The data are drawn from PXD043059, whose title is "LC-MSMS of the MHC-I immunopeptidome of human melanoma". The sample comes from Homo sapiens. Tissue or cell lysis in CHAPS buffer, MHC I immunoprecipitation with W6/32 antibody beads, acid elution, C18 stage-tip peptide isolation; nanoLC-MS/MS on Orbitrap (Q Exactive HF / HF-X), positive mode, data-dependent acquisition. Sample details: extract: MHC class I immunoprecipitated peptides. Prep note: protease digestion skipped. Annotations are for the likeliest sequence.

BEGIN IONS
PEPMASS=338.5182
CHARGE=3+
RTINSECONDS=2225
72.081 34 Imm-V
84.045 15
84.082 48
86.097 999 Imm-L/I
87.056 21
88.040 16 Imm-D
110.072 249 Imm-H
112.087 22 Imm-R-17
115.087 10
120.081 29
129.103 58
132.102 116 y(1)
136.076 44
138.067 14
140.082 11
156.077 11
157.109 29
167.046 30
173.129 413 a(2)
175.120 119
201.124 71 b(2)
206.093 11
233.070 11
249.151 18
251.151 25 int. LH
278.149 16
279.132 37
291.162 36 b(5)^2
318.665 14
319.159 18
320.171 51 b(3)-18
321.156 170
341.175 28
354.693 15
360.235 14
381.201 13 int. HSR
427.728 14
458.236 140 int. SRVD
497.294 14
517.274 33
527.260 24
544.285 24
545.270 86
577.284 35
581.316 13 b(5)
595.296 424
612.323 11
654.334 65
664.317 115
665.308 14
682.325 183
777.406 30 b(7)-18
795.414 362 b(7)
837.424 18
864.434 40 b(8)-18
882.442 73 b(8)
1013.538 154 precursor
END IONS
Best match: SLHSRVDSL
ID confidence: moderate, 75%
Alternatives: SDRVSIHSL - very low, 20%
More than one sequence is compatible with the scan.
Observed mass: 1012.533 Da